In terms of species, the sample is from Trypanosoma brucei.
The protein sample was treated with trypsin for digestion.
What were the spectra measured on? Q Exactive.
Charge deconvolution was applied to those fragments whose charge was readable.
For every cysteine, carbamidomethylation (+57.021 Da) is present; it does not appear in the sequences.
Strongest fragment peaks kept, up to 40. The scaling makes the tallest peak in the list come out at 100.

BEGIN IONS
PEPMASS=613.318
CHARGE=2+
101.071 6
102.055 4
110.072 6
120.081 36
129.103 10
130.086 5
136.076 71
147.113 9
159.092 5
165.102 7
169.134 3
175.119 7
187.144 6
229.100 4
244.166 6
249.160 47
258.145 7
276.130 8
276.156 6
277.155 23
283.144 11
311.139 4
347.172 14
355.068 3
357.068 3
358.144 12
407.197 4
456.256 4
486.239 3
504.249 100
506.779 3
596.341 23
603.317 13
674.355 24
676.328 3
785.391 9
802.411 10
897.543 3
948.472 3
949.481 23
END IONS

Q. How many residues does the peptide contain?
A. Residue count: 10.

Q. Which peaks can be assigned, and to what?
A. 147.113 y1, 276.156 y2, 407.197 y3, 504.249 y4, 603.317 y5, 674.355 y6, 802.411 y7, 949.481 y8, 277.155 b2, 129.103 y1-18, 130.086 y1-17, 258.145 y2-18, 486.239 y4-18, 785.391 y7-17, 249.160 a2, 229.100 PM internal, 283.144 YF-28 internal, 311.139 YF internal, 347.172 FQA internal, 358.144 PME internal, 101.071 Imm-Q, 102.055 Imm-E, 120.081 Imm-F, 136.076 Imm-Y

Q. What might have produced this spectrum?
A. IYFQAVPMEK
Reliability: confident
Alternative assignments: -